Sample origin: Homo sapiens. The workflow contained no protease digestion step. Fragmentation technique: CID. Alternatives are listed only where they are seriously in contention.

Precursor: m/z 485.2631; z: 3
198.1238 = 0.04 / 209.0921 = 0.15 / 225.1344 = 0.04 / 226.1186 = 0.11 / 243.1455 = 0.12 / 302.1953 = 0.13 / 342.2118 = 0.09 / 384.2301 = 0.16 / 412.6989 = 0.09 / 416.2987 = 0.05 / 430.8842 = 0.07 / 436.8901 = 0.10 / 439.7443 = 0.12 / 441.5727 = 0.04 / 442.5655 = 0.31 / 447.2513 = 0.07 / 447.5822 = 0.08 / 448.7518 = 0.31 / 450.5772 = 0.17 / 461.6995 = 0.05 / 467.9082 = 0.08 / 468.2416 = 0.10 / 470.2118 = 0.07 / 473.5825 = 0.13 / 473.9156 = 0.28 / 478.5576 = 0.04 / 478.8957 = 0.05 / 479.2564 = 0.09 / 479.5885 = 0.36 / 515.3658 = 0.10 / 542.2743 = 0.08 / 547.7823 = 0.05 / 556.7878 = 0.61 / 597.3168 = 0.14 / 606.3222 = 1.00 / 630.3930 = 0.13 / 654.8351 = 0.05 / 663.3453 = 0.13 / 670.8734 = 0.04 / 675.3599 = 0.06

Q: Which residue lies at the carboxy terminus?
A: Lysine, i.e. K.

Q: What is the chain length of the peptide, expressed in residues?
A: 12 residues long.

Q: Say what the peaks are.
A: y3 +LRK at 416.2987, y4 +V at 515.3658, y5 +D at 630.3930, y6²⁺ +H at 384.2301, y7²⁺ +E at 448.7518, y9²⁺ +SE at 556.7878, y10²⁺ +V at 606.3222, y11³⁺ +K at 447.2513, b2 +NK at 243.1455, b3 +V at 342.2118, b7²⁺ at 412.6989, b8²⁺ +D at 470.2118, y7-H2O²⁺ at 439.7443, y9-H2O²⁺ at 547.7823, y10-H2O²⁺ at 597.3168, b2-H2O at 225.1344, b2-NH3 at 226.1186, b8-NH3²⁺ at 461.6995, parent-H2O³⁺ at 479.2564, parent-NH3³⁺ at 479.5885, y11³⁺+i at 447.5822

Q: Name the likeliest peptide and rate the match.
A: NKVSEEHDVLRK, 99%